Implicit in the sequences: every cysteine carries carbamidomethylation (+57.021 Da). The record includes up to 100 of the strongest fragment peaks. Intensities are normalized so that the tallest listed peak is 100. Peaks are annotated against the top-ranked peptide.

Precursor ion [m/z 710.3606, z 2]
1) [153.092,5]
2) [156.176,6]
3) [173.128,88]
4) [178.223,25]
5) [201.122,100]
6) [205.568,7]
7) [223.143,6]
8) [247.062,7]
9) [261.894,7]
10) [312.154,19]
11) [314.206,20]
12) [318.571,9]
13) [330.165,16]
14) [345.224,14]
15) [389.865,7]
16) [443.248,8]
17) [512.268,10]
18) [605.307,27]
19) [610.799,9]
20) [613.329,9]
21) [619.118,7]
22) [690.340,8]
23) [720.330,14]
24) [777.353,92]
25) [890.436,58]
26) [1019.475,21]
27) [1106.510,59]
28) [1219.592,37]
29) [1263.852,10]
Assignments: {"345.224": "y3", "605.307": "y5", "720.330": "y6", "777.353": "y7", "890.436": "y8", "1019.475": "y9", "1106.510": "y10", "1219.592": "y11", "201.122": "b2", "314.206": "b3", "512.268": "b5-H2O", "173.128": "a2", "312.154": "internal-LSE-H2O", "330.165": "internal-LSE", "443.248": "internal-LSEL"}
Rank 1: TVLSELGDMEVAR [0.99]
Error: -0.6 ppm | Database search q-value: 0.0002 | Protein: Molybdopterin molybdenumtransferase (moeA1, I7GE74) | Taxon: Mycolicibacterium smegmatis

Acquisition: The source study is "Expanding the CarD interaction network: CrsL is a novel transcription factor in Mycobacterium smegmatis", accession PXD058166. Organism(s): Mycolicibacterium smegmatis. Conditions of this sample: material: cells; genotype: wild type (untagged); time: stationary phase (24 h); medium: Middlebrook 7H9 with 0.2% glycerol and 0.05% Tween 80; extract: anti-FLAG immunoprecipitation eluate. Enzyme: trypsin. Instrument used: Orbitrap Fusion Lumos. Fragmentation used: HCD.